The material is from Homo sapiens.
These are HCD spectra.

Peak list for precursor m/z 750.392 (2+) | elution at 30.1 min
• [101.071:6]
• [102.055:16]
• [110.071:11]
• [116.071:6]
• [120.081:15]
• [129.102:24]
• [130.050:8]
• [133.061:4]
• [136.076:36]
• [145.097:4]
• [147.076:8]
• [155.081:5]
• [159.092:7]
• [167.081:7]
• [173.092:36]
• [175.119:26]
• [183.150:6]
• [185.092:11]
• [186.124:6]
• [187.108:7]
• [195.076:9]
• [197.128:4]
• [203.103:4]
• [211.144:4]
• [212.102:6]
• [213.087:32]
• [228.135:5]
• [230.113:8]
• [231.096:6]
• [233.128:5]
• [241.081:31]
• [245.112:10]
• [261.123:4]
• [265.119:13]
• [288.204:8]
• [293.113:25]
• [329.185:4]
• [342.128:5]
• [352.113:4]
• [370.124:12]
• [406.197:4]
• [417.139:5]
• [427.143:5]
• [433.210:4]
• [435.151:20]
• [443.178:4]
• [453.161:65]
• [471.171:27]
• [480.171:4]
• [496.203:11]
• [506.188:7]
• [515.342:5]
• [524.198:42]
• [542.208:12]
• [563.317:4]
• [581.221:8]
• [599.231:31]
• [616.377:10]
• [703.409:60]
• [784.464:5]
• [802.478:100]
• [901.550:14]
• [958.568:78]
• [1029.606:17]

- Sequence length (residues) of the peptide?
  Residue count: 14.

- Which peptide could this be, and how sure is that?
  #1 [Gln->pyro-Glu]-QEETAGVVSTNLIR [very strong, 99%]

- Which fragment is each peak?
  175.119: y1, 288.204: y2, 616.377: y5, 703.409: y6, 802.478: y7, 901.550: y8, 958.568: y9, 1029.606: y10, 241.081: b2, 370.124: b3, 471.171: b4, 542.208: b5, 599.231: b6, 784.464: y7-H2O, 352.113: b3-H2O, 453.161: b4-H2O, 524.198: b5-H2O, 581.221: b6-H2O, 213.087: a2, 342.128: a3, 443.178: a4, 145.097: internal TA-CO, 155.081: internal TA-H2O, 173.092: internal TA, 187.108: internal VS, 203.103: internal ET-CO, 212.102: internal TAG-H2O, 228.135: internal NL, 230.113: internal TAG, 231.096: internal ET, 101.071: immonium Q, 102.055: immonium E

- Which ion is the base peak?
  The ion observed at m/z 802.478 is y7. It represents the last 7 residues (VSTNLIR), charge 1+.

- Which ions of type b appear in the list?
  b2, b3, b4, b5 and b6.

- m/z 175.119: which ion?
  At m/z 175.119 the ion is y1, which denotes the last residue (R), charge 1+.

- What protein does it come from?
  HLA class II histocompatibility antigen, DP beta 1 chain (HLA-DPB1, P04440), residues 163 to 176.